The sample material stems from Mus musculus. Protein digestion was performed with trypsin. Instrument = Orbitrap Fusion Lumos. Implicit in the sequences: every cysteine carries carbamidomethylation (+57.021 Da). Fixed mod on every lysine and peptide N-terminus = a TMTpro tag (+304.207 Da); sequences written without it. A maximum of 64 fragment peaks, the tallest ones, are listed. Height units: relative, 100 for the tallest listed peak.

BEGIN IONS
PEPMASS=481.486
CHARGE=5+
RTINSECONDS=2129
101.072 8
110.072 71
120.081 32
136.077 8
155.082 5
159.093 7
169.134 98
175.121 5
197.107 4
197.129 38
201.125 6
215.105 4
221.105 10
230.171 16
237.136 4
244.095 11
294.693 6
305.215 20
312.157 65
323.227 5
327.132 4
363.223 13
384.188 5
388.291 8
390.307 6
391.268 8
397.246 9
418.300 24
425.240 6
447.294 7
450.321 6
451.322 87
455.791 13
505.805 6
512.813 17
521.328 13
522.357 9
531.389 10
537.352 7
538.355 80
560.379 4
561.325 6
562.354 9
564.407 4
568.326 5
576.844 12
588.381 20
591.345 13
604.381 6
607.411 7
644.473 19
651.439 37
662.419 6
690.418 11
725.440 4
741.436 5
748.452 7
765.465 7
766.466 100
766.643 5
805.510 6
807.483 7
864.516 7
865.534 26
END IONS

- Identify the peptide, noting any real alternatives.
  LLLHENQLQWVHHK, secure, 99%

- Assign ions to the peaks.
  101.072 imm(Q)
110.072 imm(H)
159.093 imm(W)
294.693 y2 2+
305.215 intact tag
363.223 y3 2+
390.307 a1
391.268 b4 2+
418.300 b1
451.322 y1
455.791 b5 2+
505.805 y5 2+
512.813 b6 2+
531.389 b2
561.325 y6-NH3 2+
568.326 b7-NH3 2+
576.844 b7 2+
588.381 y2
644.473 b3
725.440 y3
807.483 y4-NH3

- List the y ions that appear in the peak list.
  y1, y2, y3 and y5.

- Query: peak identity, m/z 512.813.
  m/z 512.813 = b6 2+; the first 6 residues (LLLHEN), charge 2+.